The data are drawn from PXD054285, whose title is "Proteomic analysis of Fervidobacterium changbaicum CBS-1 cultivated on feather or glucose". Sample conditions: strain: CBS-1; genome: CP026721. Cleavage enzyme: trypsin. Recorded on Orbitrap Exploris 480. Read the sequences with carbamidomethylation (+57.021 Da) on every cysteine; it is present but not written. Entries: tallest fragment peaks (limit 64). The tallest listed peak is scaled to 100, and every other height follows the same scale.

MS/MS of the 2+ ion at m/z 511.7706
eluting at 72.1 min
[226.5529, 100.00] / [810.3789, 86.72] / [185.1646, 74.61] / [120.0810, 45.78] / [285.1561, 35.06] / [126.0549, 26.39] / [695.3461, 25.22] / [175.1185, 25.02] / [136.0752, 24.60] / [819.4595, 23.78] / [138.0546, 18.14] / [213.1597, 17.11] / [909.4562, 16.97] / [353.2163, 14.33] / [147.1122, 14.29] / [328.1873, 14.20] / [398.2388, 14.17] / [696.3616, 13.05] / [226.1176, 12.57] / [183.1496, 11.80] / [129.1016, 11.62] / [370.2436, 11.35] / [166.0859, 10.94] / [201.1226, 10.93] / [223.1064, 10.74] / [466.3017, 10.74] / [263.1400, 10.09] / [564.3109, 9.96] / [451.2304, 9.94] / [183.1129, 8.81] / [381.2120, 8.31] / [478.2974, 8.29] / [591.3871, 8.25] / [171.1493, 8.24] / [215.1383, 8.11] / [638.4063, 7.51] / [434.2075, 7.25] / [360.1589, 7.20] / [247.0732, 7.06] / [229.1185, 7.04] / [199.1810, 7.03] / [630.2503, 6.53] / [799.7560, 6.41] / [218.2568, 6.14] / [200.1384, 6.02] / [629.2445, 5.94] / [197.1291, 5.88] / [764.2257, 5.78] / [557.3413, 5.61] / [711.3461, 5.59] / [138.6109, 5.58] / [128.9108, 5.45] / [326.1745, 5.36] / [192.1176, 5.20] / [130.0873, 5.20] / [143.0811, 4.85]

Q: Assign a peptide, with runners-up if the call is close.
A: LVDMIFER (very high)

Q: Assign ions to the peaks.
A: 175.1185 [y1]; 451.2304 [y3]; 564.3109 [y4]; 695.3461 [y5]; 810.3789 [y6]; 909.4562 [y7]; 213.1597 [b2]; 328.1873 [b3]; 434.2075 [y3-NH3]; 185.1646 [a2]; 360.1589 [internal DMI]; 120.0810 [Imm-F]

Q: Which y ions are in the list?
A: y1, y3, y4, y5, y6 and y7.